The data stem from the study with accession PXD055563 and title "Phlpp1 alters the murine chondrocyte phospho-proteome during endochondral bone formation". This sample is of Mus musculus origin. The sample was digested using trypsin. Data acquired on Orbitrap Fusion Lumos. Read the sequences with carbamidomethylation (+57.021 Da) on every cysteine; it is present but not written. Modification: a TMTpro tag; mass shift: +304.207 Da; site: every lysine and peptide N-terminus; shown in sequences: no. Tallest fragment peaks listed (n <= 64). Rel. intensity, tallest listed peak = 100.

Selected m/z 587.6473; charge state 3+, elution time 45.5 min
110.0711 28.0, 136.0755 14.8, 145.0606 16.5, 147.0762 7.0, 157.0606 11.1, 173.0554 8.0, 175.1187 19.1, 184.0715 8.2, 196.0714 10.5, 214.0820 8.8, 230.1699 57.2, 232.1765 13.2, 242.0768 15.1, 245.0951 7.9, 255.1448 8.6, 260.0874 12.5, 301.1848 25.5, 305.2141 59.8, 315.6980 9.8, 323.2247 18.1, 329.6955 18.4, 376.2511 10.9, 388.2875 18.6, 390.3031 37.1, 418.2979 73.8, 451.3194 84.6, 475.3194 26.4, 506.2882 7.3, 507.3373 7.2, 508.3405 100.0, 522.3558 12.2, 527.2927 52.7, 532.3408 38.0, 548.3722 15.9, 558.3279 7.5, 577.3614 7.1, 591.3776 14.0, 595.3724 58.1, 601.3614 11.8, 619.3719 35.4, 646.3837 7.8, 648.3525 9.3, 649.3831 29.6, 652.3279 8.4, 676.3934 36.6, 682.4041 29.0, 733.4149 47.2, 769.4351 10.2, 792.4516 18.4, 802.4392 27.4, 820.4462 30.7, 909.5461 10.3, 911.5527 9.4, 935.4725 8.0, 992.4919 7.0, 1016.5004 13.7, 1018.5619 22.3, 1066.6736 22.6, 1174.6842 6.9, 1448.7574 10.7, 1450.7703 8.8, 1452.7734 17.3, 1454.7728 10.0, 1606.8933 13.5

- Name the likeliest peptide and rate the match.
  #1 LGGSGGSN(+0.98)GSSSGK, almost certain, 99%

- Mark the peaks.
  y1 = 451.3194, y2 = 508.3405, y3 = 595.3724, y4 = 682.4041, y5 = 769.4351, b1 = 418.2979, b2 = 475.3194, b3 = 532.3408, b4 = 619.3719, b5 = 676.3934, b6 = 733.4149, b7 = 820.4462, b8 = 935.4725, b9 = 992.4919, y3-H2O = 577.3614, b4-H2O = 601.3614, b7-H2O = 802.4392, a1 = 390.3031, a4 = 591.3776, a7 = 792.4516, int GS = 145.0606, int N(+0.98)G = 173.0554, int GSN(+0.98)-H2O = 242.0768, int GSN(+0.98) = 260.0874, tag ion = 305.2141

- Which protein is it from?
  RNA-binding protein 15 (Rbm15, Q0VBL3), residues 74 to 87.

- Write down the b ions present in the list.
  b1, b2, b3, b4, b5, b6, b7, b8 and b9.

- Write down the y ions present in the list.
  y1, y2, y3, y4 and y5.

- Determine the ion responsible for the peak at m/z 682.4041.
  Identity of m/z 682.4041: y4 - the last 4 residues (SSGK), charge 1+.